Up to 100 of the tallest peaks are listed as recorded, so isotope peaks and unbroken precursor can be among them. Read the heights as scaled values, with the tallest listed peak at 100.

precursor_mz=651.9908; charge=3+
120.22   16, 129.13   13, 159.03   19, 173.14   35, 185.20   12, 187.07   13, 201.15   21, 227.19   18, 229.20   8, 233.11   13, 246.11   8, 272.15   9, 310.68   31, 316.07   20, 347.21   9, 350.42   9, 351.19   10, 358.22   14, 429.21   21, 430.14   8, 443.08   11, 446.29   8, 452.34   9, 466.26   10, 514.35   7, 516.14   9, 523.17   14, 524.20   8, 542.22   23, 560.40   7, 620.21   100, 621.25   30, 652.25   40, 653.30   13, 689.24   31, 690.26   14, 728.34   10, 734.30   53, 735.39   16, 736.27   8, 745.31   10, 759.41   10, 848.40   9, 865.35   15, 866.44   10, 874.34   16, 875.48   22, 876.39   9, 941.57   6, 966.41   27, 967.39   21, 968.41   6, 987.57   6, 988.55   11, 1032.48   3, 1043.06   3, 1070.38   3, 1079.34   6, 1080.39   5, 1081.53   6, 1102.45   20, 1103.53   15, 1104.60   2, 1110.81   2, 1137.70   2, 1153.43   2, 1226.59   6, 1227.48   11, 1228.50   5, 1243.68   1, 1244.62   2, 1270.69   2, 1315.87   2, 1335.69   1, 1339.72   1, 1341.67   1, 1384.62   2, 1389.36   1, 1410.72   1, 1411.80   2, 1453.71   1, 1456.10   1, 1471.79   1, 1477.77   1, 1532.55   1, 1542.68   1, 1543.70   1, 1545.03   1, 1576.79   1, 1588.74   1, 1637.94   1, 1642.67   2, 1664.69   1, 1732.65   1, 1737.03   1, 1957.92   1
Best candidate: VSPEMAIFITMNPGYAGR
Probability: 0.98
Backbone bonds with an ion: 11 of 17
Fragment assignments:
ion	m/z
immonium F	120.22
a2	159.03
b2	187.07
y6++	310.68
y4	466.26
a5	516.14
y5	523.17
y6	620.21
y6 isotope	621.25
b7	728.34
y7	734.30
y7 isotope	735.39
b14++	745.31
y8-NH3	848.40
y8	865.35
y8 isotope	866.44
b8 or y16-H2O++	875.48
y9	966.41
b9	988.55
y10	1079.34
y10 isotope	1080.39
y11	1226.59
y12	1339.72
y13	1410.72

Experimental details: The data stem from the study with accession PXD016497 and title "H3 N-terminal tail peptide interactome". This one is from Xenopus laevis. Sample conditions: material: egg extract; extract: biotinylated H3.3 N-terminal tail peptide pull-down, streptavidin beads. Enzyme: trypsin. Acquired on Orbitrap Fusion with HCD. MS2 resolution: low (0.5 m/z tolerance).